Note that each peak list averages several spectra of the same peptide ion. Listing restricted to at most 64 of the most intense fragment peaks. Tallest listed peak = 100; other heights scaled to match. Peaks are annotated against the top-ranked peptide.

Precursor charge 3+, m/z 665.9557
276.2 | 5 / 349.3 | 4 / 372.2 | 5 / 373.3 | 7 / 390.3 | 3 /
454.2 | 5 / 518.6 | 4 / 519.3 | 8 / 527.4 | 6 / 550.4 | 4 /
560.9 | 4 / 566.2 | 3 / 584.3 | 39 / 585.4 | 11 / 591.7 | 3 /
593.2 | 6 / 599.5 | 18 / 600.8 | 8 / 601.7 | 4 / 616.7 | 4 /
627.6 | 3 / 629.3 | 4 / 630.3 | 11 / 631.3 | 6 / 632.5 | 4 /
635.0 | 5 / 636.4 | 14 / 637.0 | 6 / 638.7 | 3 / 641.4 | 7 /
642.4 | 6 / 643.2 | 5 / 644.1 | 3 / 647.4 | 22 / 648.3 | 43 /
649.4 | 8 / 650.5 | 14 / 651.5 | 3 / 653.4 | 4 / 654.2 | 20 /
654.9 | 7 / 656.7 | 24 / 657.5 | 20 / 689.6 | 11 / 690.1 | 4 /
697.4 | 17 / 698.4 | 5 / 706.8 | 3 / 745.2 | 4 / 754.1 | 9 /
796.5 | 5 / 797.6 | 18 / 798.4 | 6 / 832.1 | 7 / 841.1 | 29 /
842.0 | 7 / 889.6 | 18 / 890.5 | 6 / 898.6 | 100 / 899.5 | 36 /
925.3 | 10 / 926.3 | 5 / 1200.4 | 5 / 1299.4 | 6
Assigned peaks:
y_2+ +EK 276.2
y_6+ 584.3
y_7+ +L 697.4
y_7++ 349.3
y_8+ +V 796.5
y_13++ 689.6
y_14++ +E 754.1
y_15++ +S 797.6
y_16++ +S 841.1
y_17++ +D 898.6
y_17+++ 599.5
b_11+ 1200.4
b_11++ 600.8
b_12+ +V 1299.4
b_12++ 650.5
b_13++ +L 706.8
y_6-H2O+ 566.2
y_17-H2O++ 889.6
y_18-H2O+++ 636.4
a_7+ 648.3
b_18++ or y_9+ 925.3
y_6+ iso1 585.4
y_7+ iso1 698.4
Assignment: AEDSSEGHEEEVLGGHGEK
Est. probability: 99%
Modifications: none
Formula: C80H122N24O36
Matched intensity: 56%

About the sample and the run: In terms of species, the sample is from Rattus norvegicus. The peptide ions were fragmented by CID. The fragment scans are low resolution (about ±0.5 m/z).